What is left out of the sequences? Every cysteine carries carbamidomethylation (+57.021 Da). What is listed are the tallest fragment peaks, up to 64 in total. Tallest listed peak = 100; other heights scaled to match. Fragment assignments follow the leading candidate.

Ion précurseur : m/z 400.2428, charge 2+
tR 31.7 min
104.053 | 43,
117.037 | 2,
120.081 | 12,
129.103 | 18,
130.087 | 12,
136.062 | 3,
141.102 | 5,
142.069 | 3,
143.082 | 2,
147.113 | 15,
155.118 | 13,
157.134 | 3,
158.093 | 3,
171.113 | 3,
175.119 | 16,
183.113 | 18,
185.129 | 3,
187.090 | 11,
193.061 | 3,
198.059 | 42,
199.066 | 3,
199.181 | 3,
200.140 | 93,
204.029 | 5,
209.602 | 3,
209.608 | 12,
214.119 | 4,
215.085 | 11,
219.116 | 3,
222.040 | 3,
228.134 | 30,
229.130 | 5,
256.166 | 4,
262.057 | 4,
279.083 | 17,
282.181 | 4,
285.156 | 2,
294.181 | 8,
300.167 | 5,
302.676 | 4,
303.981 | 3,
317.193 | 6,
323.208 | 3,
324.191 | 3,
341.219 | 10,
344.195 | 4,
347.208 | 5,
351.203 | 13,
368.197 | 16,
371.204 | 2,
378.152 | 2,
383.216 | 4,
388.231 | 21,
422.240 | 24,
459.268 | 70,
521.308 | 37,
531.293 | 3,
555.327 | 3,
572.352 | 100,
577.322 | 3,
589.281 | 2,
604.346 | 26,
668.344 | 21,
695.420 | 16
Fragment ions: 143.082 is int. AA; 157.134 is int. LA-CO; 158.093 is y1-NH3; 175.119 is y1; 185.129 is int. LA; 200.140 is a2; 214.119 is int. AAA; 228.134 is b2; 229.130 is y2-NH3; 256.166 is int. LAA; 285.156 is int. AAAA; 300.167 is y3-NH3; 317.193 is y3; 323.208 is b3-H2O; 324.191 is b3-NH3; 341.219 is b3; 371.204 is y4-NH3; 388.231 is y4; 459.268 is y5; 555.327 is y6-NH3; 572.352 is y6
Top hit: NLLAAAAR
Chance of being right: 99%
Lower-ranked matches: none found
PTMs: none | Chemical formula: C34H62N12O10 | Mass error: -0.2 ppm | Explained intensity: 46% | Bonds covered: 5 of 7 | Precursor neutral mass: 798.471 Da | Order not fixed by the main ion series: N1-L2
Probable co-eluting peptide: MM[+15.9949]VAGFK (2+, m/z 400.20): 147.113 is y1; 279.083 is b2; 294.181 is y2; 351.203 is y3; 378.152 is b3; 422.240 is y4; 521.308 is y5; 668.344 is y6

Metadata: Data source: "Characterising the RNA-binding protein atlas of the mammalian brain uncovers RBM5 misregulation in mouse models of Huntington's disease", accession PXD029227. The sample was sourced from Mus musculus. Experimental condition: material: brain hemisphere dissociated cells; genotype: wild type (R6/2 littermate); treatment: UV cross-linked (254 nm); extract: oligo(dT) pull-down of RNA-bound peptides; method: Q Exactive HF, C18 nanoLC, DDA. The proteins underwent trypsin digestion. Which fragmentation method? HCD.